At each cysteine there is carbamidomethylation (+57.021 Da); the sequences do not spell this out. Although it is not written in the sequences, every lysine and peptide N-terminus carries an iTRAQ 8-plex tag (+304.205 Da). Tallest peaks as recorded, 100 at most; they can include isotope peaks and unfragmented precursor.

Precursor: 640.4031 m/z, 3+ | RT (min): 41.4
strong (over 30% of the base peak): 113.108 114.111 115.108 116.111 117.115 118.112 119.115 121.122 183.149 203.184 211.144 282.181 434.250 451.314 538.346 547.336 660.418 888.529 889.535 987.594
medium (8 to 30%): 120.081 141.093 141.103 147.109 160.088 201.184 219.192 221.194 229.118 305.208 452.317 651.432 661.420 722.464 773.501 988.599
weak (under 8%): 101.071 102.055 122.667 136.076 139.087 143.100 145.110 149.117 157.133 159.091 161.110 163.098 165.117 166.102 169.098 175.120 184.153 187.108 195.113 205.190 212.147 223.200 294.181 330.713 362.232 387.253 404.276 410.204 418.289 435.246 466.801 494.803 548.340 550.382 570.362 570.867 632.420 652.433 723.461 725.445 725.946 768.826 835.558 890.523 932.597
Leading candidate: EIIIDVPLALSK
Probability correct: 0.99
Modified residues: only the fixed ones; Formula: C75[13C]14H155N19[15N]2O24; Calculated mass: 1918.1964 Da; Precursor mass error: -4.7 ppm; Protein: Photosystem I reaction center subunit III (psaF, B0JUV3); Protein positions: 121-132; Taxon: Microcystis aeruginosa; Measured neutral mass: 1918.187 Da; Order taken from the database: none
Marked peaks: 102.055 is imm. E; 113.108 is tag reporter; 114.111 is tag reporter; 115.108 is tag reporter; 116.111 is tag reporter; 117.115 is tag reporter; 118.112 is tag reporter; 119.115 is tag reporter; 121.122 is tag reporter; 183.149 is int PL-28; 184.153 is int PL-28 isotope; 211.144 is int PL; 212.147 is int PL isotope; 229.118 is int ID; 282.181 is int PLA; 305.208 is tag ion; 434.250 is b1; 451.314 is y1; 452.317 is y1 isotope; 466.801 is y6^2+; 538.346 is y2; 547.336 is b2; 548.340 is b2 isotope; 632.420 is a3; 651.432 is y3; 652.433 is y3 isotope; 660.418 is b3; 661.420 is b3 isotope; 722.464 is y4; 723.461 is y4 isotope; 773.501 is b4; 835.558 is y5; 888.529 is b5; 889.535 is b5 isotope; 932.597 is y6; 987.594 is b6; 988.599 is b6 isotope

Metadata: organism=Microcystis aeruginosa. Recorded for this sample: strain: FACHB-905; material: cells; medium: BG-11 with varied phosphorus; time: 7 days; mixed conditions: phosphorus 5.4 mg/L (2 replicates), 0.054 mg/L (3 replicates), 0 mg/L (3 replicates); fraction: SCX fraction 8. Digestion of the proteins employed trypsin. Tandem mass spectra were obtained on Q Exactive HF by means of HCD fragmentation.